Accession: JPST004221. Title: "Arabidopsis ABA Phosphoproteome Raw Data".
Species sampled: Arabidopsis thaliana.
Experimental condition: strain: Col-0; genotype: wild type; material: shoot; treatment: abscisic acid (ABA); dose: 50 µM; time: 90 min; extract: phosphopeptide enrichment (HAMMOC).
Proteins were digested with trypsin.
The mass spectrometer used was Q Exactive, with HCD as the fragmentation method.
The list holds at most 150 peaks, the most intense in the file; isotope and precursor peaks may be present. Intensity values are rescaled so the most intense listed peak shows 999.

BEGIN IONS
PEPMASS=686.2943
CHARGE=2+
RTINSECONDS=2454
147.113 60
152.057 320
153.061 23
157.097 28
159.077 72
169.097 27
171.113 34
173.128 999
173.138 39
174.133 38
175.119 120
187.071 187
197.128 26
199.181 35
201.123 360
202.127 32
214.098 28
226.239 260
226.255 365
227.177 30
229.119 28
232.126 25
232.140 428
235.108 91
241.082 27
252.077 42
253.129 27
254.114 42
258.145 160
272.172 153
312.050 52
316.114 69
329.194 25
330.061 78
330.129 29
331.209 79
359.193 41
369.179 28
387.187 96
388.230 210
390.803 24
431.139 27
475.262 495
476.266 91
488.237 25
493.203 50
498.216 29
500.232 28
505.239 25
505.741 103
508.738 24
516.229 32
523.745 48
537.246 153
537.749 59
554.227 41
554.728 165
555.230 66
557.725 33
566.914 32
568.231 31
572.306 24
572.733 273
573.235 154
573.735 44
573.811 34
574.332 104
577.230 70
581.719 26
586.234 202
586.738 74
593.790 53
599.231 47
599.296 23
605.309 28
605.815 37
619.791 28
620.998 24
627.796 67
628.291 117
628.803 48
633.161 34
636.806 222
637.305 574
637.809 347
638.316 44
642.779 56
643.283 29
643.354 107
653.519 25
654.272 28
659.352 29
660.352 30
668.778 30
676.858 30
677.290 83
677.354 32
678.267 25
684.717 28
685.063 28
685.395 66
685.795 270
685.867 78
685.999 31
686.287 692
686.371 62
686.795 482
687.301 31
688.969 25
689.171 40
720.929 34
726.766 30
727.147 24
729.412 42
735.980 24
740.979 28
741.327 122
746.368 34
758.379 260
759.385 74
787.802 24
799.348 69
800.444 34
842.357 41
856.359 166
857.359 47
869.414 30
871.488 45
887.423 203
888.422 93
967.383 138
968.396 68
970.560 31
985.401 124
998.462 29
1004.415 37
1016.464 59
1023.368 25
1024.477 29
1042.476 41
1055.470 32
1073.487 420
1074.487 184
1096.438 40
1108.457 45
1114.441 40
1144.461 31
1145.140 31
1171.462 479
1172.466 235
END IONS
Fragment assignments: 157.097 [int GV], 159.077 [int GE-CO], 171.113 [int LG], 173.128 [a2], 174.133 [a2 13C], 175.119 [y1], 187.071 [int GE], 201.123 [b2], 202.127 [b2 13C], 232.140 [y2], 258.145 [b3], 316.114 [int GEE], 331.209 [y3], 359.193 [a4], 369.179 [b4-H2O], 387.187 [b4], 388.230 [y4], 431.139 [int GEED], 475.262 [y5], 476.266 [y5 13C], 488.237 [a5], 493.203 [y9++], 498.216 [b5-H2O], 508.738 [y10-H3PO4++], 516.229 [b5], 537.246 [y11-H3PO4++], 537.749 [y11-H3PO4++ 13C], 557.725 [y10++], 574.332 [y6], 577.230 [y11-H2O++], 586.234 [y11++], 586.738 [y11++ 13C], 593.790 [y12-H3PO4++], 637.305 [p-H3PO4++], 637.809 [p-H3PO4++ 13C], 638.316 [p-H3PO4++ 13C2], 642.779 [y12++], 643.283 [y12++ 13C], 643.354 [y7-H3PO4], 677.290 [p-H2O++], 741.327 [y7], 758.379 [y8-H3PO4], 759.385 [y8-H3PO4 13C], 799.348 [b8-H3PO4], 856.359 [y8], 857.359 [y8 13C], 887.423 [y9-H3PO4], 888.422 [y9-H3PO4 13C], 967.383 [y9-H2O], 985.401 [y9], 1016.464 [y10-H3PO4], 1023.368 [b10-H2O], 1042.476 [b11-H3PO4], 1073.487 [y11-H3PO4], 1074.487 [y11-H3PO4 13C], 1096.438 [y10-H2O], 1114.441 [y10], 1171.462 [y11], 1172.466 [y11 13C]
Possible identities:
#1 SLGEEDS(+79.97)VSGVGR, 99%
Mods: phosphorylation on S7
Elemental formula: C51H87N16O26P
Monoisotopic mass: 1370.5715 Da
Precursor error: +1.9 ppm
Matched intensity: 57%
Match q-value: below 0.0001
Order not shown by the fragments: none